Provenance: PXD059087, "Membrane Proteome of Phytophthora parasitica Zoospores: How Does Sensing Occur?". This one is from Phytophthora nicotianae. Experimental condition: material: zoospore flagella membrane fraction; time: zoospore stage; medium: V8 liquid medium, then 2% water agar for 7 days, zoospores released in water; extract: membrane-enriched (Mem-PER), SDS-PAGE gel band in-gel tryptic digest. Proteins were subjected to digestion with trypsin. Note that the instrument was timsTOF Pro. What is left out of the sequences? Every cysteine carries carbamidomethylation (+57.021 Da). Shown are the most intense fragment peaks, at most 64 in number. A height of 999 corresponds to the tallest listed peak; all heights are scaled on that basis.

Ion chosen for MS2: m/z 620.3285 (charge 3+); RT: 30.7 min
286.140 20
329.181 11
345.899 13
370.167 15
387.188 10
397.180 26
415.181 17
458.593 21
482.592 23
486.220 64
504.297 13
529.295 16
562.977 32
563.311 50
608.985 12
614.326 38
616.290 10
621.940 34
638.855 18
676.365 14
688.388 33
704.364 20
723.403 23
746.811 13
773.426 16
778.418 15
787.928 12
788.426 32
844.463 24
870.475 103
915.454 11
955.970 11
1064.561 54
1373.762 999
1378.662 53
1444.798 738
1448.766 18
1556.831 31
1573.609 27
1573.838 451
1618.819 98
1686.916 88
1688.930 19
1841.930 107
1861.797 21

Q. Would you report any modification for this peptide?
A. Modifications to report: none.

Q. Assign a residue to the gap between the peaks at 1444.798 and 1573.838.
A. The spacing comes out at 129.040. That corresponds to glutamate (E), residue mass 129.043.

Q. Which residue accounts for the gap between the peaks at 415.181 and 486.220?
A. gap=71.039; residue=alanine (A); residue mass=71.037

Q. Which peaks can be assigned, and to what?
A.
m/z 1373.762: y13+
m/z 1444.798: y14+
m/z 1573.838: y15+
m/z 870.475: y8+
m/z 1686.916: y16+
m/z 486.220: b5+
m/z 1064.561: y10+
m/z 563.311: y16+++ iso1
m/z 614.326: parent-H2O+++
m/z 562.977: y16+++
m/z 1556.831: y15-NH3+
m/z 286.140: b3+
m/z 638.855: y12++
m/z 415.181: b4+
m/z 529.295: y5+
m/z 773.426: y7+
m/z 778.418: y15-H2O++
m/z 676.365: y6+
m/z 504.297: internal PVLGH
m/z 387.188: a4+

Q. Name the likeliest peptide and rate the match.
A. GDLEAPVLGHPPFPGVEK (0.99)